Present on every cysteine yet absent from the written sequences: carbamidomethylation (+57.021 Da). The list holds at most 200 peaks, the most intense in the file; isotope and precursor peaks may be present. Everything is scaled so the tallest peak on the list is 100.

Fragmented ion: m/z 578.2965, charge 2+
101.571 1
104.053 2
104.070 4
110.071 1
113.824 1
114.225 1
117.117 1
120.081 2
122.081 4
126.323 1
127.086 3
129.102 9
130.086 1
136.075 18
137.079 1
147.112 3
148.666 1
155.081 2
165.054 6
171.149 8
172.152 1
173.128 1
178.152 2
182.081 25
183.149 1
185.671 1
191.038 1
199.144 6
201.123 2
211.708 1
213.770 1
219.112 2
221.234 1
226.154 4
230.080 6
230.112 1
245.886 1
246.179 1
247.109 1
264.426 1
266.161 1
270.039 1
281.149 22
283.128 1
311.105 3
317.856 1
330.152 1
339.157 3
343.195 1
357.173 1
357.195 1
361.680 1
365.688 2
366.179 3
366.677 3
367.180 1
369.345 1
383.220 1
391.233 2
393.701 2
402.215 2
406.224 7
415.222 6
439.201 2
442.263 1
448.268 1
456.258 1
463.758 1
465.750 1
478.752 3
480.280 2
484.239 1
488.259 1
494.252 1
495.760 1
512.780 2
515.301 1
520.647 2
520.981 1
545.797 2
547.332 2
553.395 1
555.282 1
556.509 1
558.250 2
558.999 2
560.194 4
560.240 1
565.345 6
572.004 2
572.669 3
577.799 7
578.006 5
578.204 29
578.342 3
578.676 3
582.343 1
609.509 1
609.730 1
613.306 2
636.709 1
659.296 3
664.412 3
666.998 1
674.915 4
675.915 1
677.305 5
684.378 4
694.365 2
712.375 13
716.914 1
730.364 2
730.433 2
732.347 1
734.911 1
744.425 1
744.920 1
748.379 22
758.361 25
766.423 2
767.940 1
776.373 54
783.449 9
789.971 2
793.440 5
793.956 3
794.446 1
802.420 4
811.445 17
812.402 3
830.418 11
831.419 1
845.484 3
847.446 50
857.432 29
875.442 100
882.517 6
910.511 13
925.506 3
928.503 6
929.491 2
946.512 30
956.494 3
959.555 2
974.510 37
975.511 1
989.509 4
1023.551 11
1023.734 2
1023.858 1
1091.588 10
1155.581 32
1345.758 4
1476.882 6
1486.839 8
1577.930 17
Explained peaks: [(104.053, "M immonium"), (110.071, "H immonium"), (136.075, "Y immonium"), (137.079, "Y immonium 13C"), (171.149, "internal VV-CO"), (172.152, "internal VV-CO 13C"), (173.128, "internal TV-CO"), (182.081, "y1"), (199.144, "internal VV"), (201.123, "internal TV"), (247.109, "b2-CH4SO"), (266.161, "internal KH"), (281.149, "y2"), (311.105, "b2"), (330.152, "b5-H2O(2+)"), (339.157, "b5(2+)"), (439.201, "b3"), (478.752, "b8-H2O(2+)"), (558.250, "b4-H2O"), (613.306, "b5-CH4SO"), (659.296, "b5-H2O"), (677.305, "b5"), (712.375, "b6-CH4SO"), (748.379, "a6"), (758.361, "b6-H2O"), (776.373, "b6"), (811.445, "b7-CH4SO"), (845.484, "y7"), (847.446, "a7"), (857.432, "b7-H2O"), (875.442, "b7"), (910.511, "b8-CH4SO"), (946.512, "a8"), (956.494, "b8-H2O"), (974.510, "b8"), (975.511, "b8 13C"), (1155.581, "prec")]
Proposed peptide: YM[+15.9949]KHTVVVY
Posterior probability: 0.99
PTMs: oxidation on M2
Mass error: -0.8 ppm
Intensity explained: 62%
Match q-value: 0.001
Protein: Dephospho-CoA kinase domain-containing protein (DCAKD, Q8WVC6)
Residues: 126-134
Measured neutral mass: 1154.578 Da
Residues the ladder does not order: Y1-M2, H4-T5

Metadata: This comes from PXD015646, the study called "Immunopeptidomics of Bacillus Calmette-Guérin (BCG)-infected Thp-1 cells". The study looks for mycobacterial peptides presented by HLA molecules on THP-1 macrophages infected with BCG, to find new tuberculosis vaccine antigens. HLA class I (W6/32) peptides were eluted from infected cells under several conditions (live or heat-killed BCG, with or without IFN-gamma plus anti-IL10, harvested at 1 or 7 days). Each sample was split into two HPLC fraction pools. No enzymatic digestion preceded the measurement of these peptides. The instrument in this experiment was Orbitrap Fusion Lumos.